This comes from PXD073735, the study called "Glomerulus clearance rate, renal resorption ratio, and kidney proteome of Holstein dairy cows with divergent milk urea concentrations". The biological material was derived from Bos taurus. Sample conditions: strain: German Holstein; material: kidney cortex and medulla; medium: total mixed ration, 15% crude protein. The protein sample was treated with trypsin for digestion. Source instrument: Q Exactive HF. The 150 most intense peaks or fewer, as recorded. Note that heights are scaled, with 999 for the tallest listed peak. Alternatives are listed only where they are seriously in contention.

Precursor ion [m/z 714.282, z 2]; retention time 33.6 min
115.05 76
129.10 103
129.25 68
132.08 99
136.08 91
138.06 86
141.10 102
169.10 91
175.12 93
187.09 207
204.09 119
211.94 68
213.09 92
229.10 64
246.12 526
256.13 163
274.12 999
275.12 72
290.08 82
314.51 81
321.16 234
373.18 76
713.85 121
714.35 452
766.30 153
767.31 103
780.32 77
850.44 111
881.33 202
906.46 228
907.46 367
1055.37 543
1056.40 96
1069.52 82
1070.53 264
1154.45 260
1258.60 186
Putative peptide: SWVC(pam)DTDNDC(pam)K
Posterior probability: 0.99
Modifications: propionamide on C4 and propionamide on C10
Monoisotopic mass: 1426.5493 Da
Protein: Low-density lipoprotein receptor-related protein 2 (LRP2, F1N6H1)
Protein positions: 1126-1136
Protein's organism: Bos taurus
Precursor neutral mass: 1426.549 Da
Residues the ladder does not order: S1-W2, T6-D9, C10-K11
Interpreted peaks: 129.10 y1-H2O; 246.12 a2; 274.12 b2; 275.12 b2 13C; 321.16 y2; 373.18 b3; 766.30 y6; 881.33 y7; 1055.37 y8; 1154.45 y9